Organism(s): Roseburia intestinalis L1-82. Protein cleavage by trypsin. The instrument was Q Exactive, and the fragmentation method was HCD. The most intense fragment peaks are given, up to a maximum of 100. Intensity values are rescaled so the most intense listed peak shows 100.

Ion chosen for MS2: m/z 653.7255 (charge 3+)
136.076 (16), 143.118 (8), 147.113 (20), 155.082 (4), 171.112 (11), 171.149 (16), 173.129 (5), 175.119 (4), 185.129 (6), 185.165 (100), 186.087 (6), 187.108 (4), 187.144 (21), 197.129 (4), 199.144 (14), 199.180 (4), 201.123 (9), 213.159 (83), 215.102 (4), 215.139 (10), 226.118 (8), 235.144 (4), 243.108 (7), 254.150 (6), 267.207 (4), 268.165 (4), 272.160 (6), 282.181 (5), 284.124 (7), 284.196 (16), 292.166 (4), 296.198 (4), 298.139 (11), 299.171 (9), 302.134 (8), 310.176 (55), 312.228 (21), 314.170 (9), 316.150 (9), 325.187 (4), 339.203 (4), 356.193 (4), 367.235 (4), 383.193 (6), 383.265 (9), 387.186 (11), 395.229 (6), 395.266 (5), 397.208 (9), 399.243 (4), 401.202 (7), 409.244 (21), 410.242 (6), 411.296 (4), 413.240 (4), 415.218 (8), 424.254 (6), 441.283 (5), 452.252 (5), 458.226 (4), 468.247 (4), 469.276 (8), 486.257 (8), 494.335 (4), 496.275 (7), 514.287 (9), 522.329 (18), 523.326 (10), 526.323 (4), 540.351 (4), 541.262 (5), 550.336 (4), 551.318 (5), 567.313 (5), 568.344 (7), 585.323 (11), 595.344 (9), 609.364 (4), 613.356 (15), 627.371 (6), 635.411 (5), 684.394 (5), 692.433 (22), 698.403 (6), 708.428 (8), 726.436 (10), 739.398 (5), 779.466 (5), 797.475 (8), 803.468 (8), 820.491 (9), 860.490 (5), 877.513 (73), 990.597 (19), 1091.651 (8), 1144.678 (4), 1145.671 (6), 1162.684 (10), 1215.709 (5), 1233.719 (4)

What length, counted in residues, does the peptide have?
Number of residues: 19.

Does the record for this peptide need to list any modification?
No reportable modification.

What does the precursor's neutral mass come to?
1958.155 Da, which is the difference m/z − 1.00728 multiplied by 3.

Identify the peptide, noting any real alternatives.
IVVVDSLAATLGQGLLVYK [firm]

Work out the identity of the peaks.
136.08 → imm(Y)
143.12 → int. LG-28
147.11 → y1
171.11 → int. LG
171.15 → int. VV-28
173.13 → int. SL-28
185.13 → int. LA
185.17 → a2
186.09 → int. GQ
187.11 → int. VD-28
187.14 → int. TL-28
197.13 → int. TL-18
199.14 → int. VV
201.12 → int. SL
213.16 → b2
215.10 → int. VD
215.14 → int. TL
243.11 → int. GQG
254.15 → int. SLA-18
272.16 → int. SLA
284.12 → int. VDS-18
284.20 → int. GLL
292.17 → y2-18
298.14 → int. DSL-18
299.17 → int. LGQ
302.13 → int. VDS
310.18 → y2
312.23 → b3
314.17 → int. VVD
316.15 → int. DSL
356.19 → int. LGQG
383.27 → int. GLLV
387.19 → int. DSLA
401.20 → int. VVDS
409.24 → y3
411.30 → b4
413.24 → int. VVVD
415.22 → int. VDSL
522.33 → y4
526.32 → b5
595.34 → b6-18
613.36 → b6
635.41 → y5
692.43 → y6
708.43 → b7-18
726.44 → b7
779.47 → b8-18
797.48 → b8
803.47 → y7-17
820.49 → y7
860.49 → y8-17
877.51 → y8
990.60 → y9
1091.65 → y10
1144.68 → y11-18
1162.68 → y11
1215.71 → y12-18
1233.72 → y12

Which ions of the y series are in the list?
y1, y2, y3, y4, y5, y6, y7, y8, y9, y10, y11 and y12.

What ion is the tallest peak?
m/z 185.165 represents a2, namely the first 2 residues (IV), charge 1+, minus CO.

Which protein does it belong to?
DegV domain-containing protein (RIL182_02947, C7GAB5), residues 116 to 134.